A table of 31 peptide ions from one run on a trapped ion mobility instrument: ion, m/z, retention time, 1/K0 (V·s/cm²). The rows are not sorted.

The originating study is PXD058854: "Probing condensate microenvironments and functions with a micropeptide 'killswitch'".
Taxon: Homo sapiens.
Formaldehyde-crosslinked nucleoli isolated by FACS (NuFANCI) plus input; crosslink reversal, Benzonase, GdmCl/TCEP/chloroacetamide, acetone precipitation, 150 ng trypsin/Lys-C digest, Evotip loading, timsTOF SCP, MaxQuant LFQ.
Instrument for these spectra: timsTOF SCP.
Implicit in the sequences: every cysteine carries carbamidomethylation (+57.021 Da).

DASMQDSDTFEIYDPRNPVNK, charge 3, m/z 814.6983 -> 1/K0 1.006, RT 36.7 min
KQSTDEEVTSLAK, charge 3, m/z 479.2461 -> 1/K0 0.767, RT 18.3 min
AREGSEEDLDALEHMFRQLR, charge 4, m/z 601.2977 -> 1/K0 0.857, RT 46.7 min
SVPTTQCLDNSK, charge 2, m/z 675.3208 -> 1/K0 0.958, RT 17.6 min
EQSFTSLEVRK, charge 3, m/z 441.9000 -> 1/K0 0.745, RT 24.0 min
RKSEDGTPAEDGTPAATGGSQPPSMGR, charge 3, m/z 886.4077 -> 1/K0 0.954, RT 17.2 min
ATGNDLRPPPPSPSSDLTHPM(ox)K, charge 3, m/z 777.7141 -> 1/K0 0.916, RT 23.0 min
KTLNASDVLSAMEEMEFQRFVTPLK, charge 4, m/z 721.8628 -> 1/K0 0.925, RT 60.5 min
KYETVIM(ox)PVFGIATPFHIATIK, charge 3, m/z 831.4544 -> 1/K0 1.079, RT 52.6 min
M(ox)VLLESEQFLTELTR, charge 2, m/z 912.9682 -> 1/K0 1.139, RT 55.4 min
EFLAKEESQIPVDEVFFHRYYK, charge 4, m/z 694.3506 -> 1/K0 0.916, RT 43.7 min
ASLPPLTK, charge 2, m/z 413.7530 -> 1/K0 0.727, RT 25.2 min
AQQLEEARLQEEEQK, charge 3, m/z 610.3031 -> 1/K0 0.878, RT 18.8 min
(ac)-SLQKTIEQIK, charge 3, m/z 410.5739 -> 1/K0 0.726, RT 35.4 min
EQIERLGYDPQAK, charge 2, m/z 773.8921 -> 1/K0 1.031, RT 22.4 min
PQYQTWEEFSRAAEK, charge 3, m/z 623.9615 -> 1/K0 0.870, RT 33.7 min
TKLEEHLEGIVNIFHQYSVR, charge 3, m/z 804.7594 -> 1/K0 1.048, RT 48.4 min
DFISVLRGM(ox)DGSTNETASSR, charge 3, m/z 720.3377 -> 1/K0 0.871, RT 46.0 min
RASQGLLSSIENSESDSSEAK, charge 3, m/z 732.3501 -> 1/K0 0.895, RT 31.1 min
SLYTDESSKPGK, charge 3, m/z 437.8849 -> 1/K0 0.787, RT 13.4 min
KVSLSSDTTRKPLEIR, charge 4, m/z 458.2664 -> 1/K0 0.792, RT 21.7 min
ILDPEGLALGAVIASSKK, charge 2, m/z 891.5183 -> 1/K0 1.260, RT 49.0 min
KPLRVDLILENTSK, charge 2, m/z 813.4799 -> 1/K0 1.055, RT 34.1 min
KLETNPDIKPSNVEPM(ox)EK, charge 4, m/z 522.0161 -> 1/K0 0.835, RT 21.0 min
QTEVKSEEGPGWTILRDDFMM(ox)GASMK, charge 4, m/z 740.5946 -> 1/K0 1.002, RT 46.3 min
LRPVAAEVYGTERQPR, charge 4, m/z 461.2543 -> 1/K0 0.789, RT 21.6 min
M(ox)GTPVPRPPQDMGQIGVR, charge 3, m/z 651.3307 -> 1/K0 0.824, RT 31.5 min
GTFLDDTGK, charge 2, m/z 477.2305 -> 1/K0 0.806, RT 23.0 min
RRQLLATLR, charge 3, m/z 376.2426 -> 1/K0 0.742, RT 19.5 min
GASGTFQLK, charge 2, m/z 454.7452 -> 1/K0 0.791, RT 22.2 min
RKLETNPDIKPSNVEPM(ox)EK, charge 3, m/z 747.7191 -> 1/K0 0.920, RT 18.3 min